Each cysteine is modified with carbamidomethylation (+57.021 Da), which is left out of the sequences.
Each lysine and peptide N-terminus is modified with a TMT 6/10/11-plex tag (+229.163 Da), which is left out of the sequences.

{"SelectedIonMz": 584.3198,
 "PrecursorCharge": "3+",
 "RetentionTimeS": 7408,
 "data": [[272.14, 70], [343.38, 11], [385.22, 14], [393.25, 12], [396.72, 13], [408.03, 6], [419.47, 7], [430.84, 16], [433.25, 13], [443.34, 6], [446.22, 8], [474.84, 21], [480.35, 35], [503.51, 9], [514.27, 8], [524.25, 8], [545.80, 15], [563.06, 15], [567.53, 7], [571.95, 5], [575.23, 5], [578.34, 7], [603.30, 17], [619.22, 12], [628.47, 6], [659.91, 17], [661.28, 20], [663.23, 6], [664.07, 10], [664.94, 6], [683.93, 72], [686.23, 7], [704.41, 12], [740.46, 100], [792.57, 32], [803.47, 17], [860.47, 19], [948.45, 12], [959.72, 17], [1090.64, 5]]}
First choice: IPYTVGVMM[Oxidation]ELPR
How sure: high
Modified residues: oxidation on M9; Monoisotopic mass: 1749.9360 Da; Error: +0.9 ppm; Bond coverage: 10 of 12; Neutral mass: 1749.938 Da
Fragment annotation: {"272.14": "y2", "385.22": "y3", "514.27": "y4", "661.28": "y5", "396.72": "y6^2", "446.22": "y7^2", "948.45": "y8", "474.84": "y8^2", "524.25": "y9^2", "343.38": "b1", "603.30": "b3", "704.41": "b4", "803.47": "b5", "860.47": "b6", "430.84": "b6^2", "480.35": "b7^2", "1090.64": "b8", "545.80": "b8^2", "619.22": "b9^2", "683.93": "b10^2", "740.46": "b11^2", "578.34": "prec-H2O^3"}

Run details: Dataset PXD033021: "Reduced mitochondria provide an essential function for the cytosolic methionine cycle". Sample organism: Paratrimastix pyriformis. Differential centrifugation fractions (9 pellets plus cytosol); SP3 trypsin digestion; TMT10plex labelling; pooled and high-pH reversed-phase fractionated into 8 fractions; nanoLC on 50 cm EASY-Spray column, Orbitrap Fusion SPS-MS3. Sample conditions: material: cells; tmt channels: differential centrifugation subcellular fractions (LOPIT). Protease: trypsin. MS2 spectra: CID, acquired on Orbitrap Fusion. Fragments were measured at unit resolution, so match them within 0.5 m/z.